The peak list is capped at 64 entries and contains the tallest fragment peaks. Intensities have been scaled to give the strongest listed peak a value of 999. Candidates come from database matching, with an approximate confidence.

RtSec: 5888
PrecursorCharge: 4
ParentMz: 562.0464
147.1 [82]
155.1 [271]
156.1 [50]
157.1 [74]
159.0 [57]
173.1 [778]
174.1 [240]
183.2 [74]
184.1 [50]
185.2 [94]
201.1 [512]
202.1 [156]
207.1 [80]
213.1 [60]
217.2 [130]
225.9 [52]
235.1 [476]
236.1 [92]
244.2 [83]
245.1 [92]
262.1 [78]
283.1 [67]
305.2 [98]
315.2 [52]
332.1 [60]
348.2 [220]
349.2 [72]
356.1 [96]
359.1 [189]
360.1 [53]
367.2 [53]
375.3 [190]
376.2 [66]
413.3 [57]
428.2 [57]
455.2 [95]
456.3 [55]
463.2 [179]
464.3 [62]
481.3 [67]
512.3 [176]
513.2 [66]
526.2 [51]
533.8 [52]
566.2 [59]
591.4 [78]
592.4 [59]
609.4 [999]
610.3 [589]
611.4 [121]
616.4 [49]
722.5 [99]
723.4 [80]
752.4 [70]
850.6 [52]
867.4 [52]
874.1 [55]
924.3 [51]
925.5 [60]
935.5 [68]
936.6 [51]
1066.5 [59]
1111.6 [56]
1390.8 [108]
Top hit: AENSVFAHPLPFNVIPHIDK
How sure: secure
Other contenders: none
Formula: C105H157N27O28; Theoretical neutral mass: 2244.1691 Da; Error: -5.6 ppm; Bond coverage: 9 of 19; Taxon: Prymnesium parvum; Observed mass: 2244.156 Da; Residues the ladder does not order: A1-E2, S4-L10, P11-V14
Fragment ions: 147.1 [y1]; 262.1 [y2]; 375.3 [y3]; 512.3 [y4]; 609.4 [y5]; 305.2 [y5²⁺]; 722.5 [y6]; 201.1 [b2]; 315.2 [b3]; 1066.5 [b10]; 533.8 [b10²⁺]; 867.4 [b16²⁺]; 244.2 [y2-H2O]; 245.1 [y2-NH3]; 591.4 [y5-H2O]; 173.1 [a2]; 925.5 [a9]; 376.2 [y3 M+1]; 513.2 [y4 M+1]

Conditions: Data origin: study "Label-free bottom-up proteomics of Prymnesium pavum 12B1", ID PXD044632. The origin of the sample is Prymnesium parvum. Experimental condition: strain: 12B1; material: lyophilized cell pellet; extract: tryptic peptides (urea/SDS lysate). Protease: trypsin. Setup: Orbitrap Fusion, HCD. Expect fragment mass errors of up to 0.5 m/z.